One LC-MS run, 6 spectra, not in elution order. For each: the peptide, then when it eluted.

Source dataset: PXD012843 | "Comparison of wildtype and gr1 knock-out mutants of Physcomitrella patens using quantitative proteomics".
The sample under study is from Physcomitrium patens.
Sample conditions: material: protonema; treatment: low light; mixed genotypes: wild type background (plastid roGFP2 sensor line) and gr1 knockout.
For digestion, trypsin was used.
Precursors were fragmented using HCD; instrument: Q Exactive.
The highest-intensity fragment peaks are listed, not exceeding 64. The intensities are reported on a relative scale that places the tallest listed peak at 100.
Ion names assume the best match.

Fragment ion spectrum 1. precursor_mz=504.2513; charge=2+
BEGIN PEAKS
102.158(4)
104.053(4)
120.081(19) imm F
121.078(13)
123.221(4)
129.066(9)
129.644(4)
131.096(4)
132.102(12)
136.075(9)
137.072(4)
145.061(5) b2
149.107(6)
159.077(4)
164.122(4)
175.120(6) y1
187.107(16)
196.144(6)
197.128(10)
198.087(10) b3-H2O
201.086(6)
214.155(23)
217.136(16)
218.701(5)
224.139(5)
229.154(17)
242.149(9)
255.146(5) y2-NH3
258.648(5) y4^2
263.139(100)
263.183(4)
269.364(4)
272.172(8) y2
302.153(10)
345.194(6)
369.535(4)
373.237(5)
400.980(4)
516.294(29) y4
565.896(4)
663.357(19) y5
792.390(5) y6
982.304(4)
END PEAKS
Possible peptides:
1. GSAEFPFPR, firm
Retention time: 118.3 min

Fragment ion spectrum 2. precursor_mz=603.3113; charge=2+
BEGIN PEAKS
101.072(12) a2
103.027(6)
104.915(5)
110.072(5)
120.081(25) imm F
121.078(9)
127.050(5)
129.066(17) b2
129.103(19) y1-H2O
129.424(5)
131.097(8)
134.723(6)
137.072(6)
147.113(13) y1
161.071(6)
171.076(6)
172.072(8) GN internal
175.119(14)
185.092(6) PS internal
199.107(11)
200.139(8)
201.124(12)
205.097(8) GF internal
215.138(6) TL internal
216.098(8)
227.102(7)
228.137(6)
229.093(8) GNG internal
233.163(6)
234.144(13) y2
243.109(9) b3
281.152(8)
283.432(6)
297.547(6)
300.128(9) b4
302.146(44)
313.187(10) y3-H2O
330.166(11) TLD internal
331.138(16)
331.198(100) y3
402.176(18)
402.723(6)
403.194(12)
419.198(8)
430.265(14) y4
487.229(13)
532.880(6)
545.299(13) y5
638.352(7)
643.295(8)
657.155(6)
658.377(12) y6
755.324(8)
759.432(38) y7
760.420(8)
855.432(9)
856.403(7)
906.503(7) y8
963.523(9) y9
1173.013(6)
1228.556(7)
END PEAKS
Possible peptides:
1. AGNGFTLDVPSK, firm
Retention time: 113.9 min

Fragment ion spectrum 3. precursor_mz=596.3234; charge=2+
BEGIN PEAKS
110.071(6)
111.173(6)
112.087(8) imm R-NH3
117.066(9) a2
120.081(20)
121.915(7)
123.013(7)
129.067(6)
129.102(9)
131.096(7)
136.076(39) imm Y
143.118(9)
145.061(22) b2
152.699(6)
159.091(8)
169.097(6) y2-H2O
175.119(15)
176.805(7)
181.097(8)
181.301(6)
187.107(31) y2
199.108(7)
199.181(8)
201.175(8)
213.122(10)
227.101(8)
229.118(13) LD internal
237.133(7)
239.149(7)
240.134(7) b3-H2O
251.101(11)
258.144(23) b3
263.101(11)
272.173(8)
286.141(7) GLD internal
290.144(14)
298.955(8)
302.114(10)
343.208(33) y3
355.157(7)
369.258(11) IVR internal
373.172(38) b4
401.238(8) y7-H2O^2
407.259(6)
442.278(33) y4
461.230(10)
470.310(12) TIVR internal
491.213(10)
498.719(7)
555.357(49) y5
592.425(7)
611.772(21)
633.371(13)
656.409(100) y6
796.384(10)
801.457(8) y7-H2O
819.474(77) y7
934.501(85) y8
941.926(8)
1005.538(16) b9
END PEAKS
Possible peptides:
1. SGLDYTIVRPA, firm
Retention time: 124.3 min

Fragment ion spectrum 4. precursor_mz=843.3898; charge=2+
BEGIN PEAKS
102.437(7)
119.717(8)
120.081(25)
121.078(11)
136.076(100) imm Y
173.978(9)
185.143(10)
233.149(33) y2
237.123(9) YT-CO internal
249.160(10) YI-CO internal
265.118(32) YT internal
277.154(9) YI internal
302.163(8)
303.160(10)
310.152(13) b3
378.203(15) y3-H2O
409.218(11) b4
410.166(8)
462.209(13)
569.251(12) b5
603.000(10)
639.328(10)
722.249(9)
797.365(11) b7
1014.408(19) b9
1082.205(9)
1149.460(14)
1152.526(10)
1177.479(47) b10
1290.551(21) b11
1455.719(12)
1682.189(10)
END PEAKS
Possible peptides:
1. ATHVC[Carbamidomethyl]LDC[Carbamidomethyl]GYIYTL, firm
Retention time: 149.4 min

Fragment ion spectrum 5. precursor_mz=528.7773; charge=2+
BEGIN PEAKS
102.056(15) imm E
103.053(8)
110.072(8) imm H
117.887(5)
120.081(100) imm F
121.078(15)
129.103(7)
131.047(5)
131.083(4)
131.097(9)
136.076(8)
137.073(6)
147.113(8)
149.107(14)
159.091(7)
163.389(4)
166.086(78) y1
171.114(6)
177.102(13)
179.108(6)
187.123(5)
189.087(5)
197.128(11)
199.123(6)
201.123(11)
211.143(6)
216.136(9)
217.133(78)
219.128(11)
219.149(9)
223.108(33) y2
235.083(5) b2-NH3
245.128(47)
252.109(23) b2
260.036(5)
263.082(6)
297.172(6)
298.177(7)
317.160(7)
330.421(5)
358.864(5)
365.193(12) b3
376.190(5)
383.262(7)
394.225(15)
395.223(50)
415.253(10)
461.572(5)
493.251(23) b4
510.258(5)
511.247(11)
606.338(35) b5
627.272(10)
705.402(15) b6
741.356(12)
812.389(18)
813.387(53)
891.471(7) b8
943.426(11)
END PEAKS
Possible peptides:
1. NHLQLVEGF, firm
Retention time: 131.8 min

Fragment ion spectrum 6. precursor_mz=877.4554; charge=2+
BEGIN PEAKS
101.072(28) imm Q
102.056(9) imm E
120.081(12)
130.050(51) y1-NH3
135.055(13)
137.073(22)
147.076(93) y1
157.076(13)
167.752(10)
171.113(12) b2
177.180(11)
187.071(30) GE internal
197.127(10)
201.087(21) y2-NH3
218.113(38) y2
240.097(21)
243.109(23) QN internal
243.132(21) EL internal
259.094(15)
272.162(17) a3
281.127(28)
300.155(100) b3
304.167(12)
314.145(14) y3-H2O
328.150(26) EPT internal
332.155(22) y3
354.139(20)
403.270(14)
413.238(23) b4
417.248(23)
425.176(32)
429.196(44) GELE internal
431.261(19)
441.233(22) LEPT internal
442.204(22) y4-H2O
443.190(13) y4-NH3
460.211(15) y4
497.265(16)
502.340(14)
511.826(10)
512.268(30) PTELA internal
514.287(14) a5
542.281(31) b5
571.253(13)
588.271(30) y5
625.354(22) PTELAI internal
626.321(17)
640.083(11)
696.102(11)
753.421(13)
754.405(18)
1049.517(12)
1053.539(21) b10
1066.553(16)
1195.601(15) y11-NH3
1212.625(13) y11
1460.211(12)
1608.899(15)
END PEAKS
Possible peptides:
1. IGELEPTELAIQQNAQ, firm
Retention time: 153.4 min